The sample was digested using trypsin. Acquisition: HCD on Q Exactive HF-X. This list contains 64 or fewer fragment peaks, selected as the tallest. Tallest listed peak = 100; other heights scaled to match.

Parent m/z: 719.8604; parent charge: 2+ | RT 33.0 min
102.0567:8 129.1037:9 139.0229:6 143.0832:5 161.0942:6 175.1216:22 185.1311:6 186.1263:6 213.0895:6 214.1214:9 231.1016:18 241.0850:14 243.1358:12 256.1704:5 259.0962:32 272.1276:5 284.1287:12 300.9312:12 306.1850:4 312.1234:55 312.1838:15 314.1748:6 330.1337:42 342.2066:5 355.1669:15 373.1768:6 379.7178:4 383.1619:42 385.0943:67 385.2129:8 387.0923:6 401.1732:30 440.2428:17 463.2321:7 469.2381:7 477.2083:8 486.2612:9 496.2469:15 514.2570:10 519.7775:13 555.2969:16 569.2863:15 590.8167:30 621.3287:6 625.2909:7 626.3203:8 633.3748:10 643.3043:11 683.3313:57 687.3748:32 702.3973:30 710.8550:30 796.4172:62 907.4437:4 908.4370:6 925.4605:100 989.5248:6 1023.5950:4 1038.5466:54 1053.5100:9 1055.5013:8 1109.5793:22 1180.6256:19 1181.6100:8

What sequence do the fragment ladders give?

The neutral mass of the precursor (m/z 719.8604, 2+) is 1437.706 Da.

Here is the y series, read from the C-terminus and starting from water plus a proton (19.018):
y1 175.1216: +156.1038 = R
y2 312.1838: +137.0622 = H
y3 440.2428: +128.0590 = Q
y4 569.2863: +129.0435 = E
y5 683.3313: +114.0450 = N
y6 796.4172: +113.0859 = L/I
y7 925.4605: +129.0433 = E
y8 1038.5466: +113.0861 = L/I
y9 1109.5793: +71.0327 = A
y10 1180.6256: +71.0463 = A
From the final y ion to the whole peptide (MH+): 258.09 = tentatively E + E

b-ion ladder, read starting at the N-terminus, from a single proton (1.007):
b2 259.0962: +258.0889 = tentatively E + E
b3 330.1337: +71.0375 = A
b4 401.1732: +71.0395 = A
b5 514.2570: +113.0838 = L/I
b6 643.3043: +129.0473 = E

That gives [gap 258.0889]AALELNEQHR; these steps do not settle the rest. Read L as L or I.

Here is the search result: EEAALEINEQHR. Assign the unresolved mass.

258.0889: EE, 258.085 by calculation
Whole peptide: calculated 1437.685 Da, measured 1437.706.

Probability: 99%
Labelled peaks: 175.1216 = y1; 312.1838 = y2; 440.2428 = y3; 569.2863 = y4; 683.3313 = y5; 796.4172 = y6; 925.4605 = y7; 463.2321 = y7 2+; 1038.5466 = y8; 519.7775 = y8 2+; 1109.5793 = y9; 555.2969 = y9 2+; 1180.6256 = y10; 590.8167 = y10 2+; 259.0962 = b2; 330.1337 = b3; 401.1732 = b4; 514.2570 = b5; 643.3043 = b6; 907.4437 = y7-H2O; 908.4370 = y7-NH3; 241.0850 = b2-H2O; 312.1234 = b3-H2O; 383.1619 = b4-H2O; 496.2469 = b5-H2O; 625.2909 = b6-H2O; 102.0567 = a1; 231.1016 = a2; 373.1768 = a4; 486.2612 = a5; 710.8550 = precursor-H2O 2+; 143.0832 = int(AA); 185.1311 = int(AL); 243.1358 = int(LE); 256.1704 = int(AAL); 272.1276 = int(EAA); 314.1748 = int(ALE); 385.2129 = int(EAAL)